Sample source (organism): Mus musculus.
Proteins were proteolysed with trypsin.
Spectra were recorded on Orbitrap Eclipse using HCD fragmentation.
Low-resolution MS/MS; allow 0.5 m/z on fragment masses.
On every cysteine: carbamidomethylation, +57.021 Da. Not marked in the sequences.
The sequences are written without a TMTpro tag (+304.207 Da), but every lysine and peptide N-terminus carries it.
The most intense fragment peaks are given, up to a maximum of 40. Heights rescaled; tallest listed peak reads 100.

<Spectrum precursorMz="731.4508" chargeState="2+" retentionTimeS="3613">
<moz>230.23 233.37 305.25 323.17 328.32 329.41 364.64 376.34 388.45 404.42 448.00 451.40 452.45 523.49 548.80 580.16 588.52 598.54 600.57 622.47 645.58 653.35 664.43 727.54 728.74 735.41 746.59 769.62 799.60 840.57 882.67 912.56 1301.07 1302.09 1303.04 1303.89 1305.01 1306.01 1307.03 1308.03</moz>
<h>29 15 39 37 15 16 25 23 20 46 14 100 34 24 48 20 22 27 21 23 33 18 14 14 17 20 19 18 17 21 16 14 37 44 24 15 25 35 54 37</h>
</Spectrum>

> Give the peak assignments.
y1 +K: 451.40
y4 +FIE: 840.57
b2 +FA: 523.49
b3 +V: 622.47
b4 +F: 769.62
b5 +I: 882.67

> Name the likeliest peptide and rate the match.
FAVFIEK
Posterior probability: 85%
Could also be: VFLAEFK (10%)

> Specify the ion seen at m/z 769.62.
It is b4 at m/z 769.62: the first 4 residues (FAVF), charge 1+.

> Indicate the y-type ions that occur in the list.
y1 and y4.

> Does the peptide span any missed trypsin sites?
None were missed.

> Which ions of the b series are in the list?
b2, b3, b4 and b5.